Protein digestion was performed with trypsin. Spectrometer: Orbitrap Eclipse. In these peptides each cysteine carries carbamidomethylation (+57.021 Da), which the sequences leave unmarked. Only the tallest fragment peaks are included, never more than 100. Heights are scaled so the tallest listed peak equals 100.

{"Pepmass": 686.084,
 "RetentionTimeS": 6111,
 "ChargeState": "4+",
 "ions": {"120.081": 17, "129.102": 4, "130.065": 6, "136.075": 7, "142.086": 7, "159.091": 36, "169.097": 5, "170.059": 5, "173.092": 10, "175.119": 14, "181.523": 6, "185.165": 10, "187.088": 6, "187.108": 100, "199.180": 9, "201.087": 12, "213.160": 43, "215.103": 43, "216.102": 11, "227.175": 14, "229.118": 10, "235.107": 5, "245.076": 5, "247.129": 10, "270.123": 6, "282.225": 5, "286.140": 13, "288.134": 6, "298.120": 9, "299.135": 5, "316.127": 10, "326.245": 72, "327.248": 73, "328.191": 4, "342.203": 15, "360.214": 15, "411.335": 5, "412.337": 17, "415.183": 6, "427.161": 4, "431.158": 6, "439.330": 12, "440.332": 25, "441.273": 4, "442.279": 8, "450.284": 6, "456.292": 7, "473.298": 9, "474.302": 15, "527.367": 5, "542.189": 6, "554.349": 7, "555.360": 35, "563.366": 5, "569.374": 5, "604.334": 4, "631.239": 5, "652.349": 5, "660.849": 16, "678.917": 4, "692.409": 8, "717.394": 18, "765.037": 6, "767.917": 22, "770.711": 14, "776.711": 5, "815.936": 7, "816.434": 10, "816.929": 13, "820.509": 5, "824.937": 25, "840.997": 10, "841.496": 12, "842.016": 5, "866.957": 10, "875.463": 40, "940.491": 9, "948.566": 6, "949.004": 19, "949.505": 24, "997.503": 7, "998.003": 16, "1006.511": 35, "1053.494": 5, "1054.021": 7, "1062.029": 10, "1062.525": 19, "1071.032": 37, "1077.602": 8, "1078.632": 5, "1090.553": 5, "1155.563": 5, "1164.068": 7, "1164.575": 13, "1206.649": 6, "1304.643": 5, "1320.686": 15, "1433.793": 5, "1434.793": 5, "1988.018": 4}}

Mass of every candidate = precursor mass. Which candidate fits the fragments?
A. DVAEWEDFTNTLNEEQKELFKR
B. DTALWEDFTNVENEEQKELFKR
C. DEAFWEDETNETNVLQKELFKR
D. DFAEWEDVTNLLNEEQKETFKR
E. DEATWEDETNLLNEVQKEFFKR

DVAEWEDFTNTLNEEQKELFKR, candidate A. Ion matches (b and y): 22 for A, 10 for B, 7 for C, 5 for D and 4 for E.

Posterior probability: 99%
Marked peaks:
187.108 a2
215.103 b2
875.463 y14++
1071.032 y17++
159.091 immonium W
1006.511 y16++
824.937 y13++
949.505 y15++ 13C
767.917 y12++
1062.525 y17-NH3++
949.004 y15++
717.394 y11++
120.081 immonium F
998.003 y16-NH3++
660.849 y10++
1320.686 y10
175.119 y1
1164.575 y18++ 13C
816.929 y13-NH3++ 13C
286.140 b3
201.087 internal-AE
866.957 y14-NH3++
816.434 y13-NH3++
1062.029 y17-H2O++
173.092 internal-AE-CO
316.127 internal-EW
940.491 y15-NH3++
298.120 internal-EW-H2O
692.409 y5
1077.602 y8
815.936 y13-H2O++
997.503 y16-H2O++
1164.068 y18++
415.183 b4
948.566 y7
431.158 internal-WED
288.134 internal-EW-CO
450.284 y3
1206.649 y9
1434.793 y11 13C
563.366 y4
820.509 y6
1155.563 y18-NH3++
1304.643 y21-H2O++
245.076 internal-ED
1433.793 y11